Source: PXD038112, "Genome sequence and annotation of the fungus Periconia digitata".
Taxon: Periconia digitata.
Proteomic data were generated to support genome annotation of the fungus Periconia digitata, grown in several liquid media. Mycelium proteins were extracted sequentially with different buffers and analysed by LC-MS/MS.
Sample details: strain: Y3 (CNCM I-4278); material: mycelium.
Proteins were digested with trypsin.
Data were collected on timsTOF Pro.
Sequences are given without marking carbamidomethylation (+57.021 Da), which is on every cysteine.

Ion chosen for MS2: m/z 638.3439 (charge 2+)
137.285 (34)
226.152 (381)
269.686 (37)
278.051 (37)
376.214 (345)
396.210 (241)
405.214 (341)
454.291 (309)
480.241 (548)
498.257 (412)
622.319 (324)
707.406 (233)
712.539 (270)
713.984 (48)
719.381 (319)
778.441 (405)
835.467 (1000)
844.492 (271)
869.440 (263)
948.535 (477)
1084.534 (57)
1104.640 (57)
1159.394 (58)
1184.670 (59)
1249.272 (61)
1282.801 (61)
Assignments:
376.214 → y3 +TQK
707.406 → y6 +AFL
778.441 → y7 +A
835.467 → y8 +G
948.535 → y9 +I
498.257 → b5
480.241 → b5-H2O
622.319 → b7-H2O
ID: EPTIGAAFLTQK [90%]
Mods: none
Chemical formula: C58H94N14O18
Monoisotopic mass: 1274.6871 Da
Matched intensity: 56%
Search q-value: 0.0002
Source protein: Ras-domain-containing protein (PDIGIT_LOCUS6881, A0A9W4XQK7)
Taxon: Periconia digitata
Precursor neutral mass: 1274.673 Da
Order not shown by the fragments: E1-T3, A7-L9, T10-K12